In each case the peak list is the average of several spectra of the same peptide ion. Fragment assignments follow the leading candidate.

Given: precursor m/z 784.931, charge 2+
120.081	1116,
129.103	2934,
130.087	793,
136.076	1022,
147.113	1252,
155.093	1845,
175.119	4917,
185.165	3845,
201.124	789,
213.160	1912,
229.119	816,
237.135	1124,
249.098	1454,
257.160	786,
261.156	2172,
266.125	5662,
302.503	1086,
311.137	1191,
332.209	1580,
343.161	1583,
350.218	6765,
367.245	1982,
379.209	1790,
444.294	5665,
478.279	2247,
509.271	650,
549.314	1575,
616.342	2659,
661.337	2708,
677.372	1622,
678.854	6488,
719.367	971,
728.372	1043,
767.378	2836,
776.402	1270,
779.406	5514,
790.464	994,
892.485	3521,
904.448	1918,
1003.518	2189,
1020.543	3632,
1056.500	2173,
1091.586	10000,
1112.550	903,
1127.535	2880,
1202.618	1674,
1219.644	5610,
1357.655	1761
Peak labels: 136.076: Imm-Y; 175.119: y1; 185.165: a2; 213.160: b2; 237.135: int(VH); 257.160: y2-NH3; 266.125: int(HQ); 332.209: b3-H2O; 343.161: int(GDAV); 350.218: b3; 444.294: y4; 478.279: b4; 549.314: b5; 616.342: y6; 677.372: b6; 678.854: y12^2; 779.406: y7; 790.464: b7; 892.485: y8; 1003.518: y9-NH3; 1020.543: y9; 1091.586: y10; 1202.618: y11-NH3; 1219.644: y11
Ranking:
- IVHQAQIYGDAVVR (99%)
Theoretical neutral mass: 1567.8471 Da; Explained intensity: 68%; Backbone bonds with an ion: 9 of 13; Protein match: Uncharacterized acetyltransferase YdcK (ydcK, P76100); Residues: 165-178; Species: Escherichia coli; Residues the ladder does not order: I1-V2, G9-D10, A11-V13

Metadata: The sample originates from Escherichia coli. Method used for fragmentation: HCD.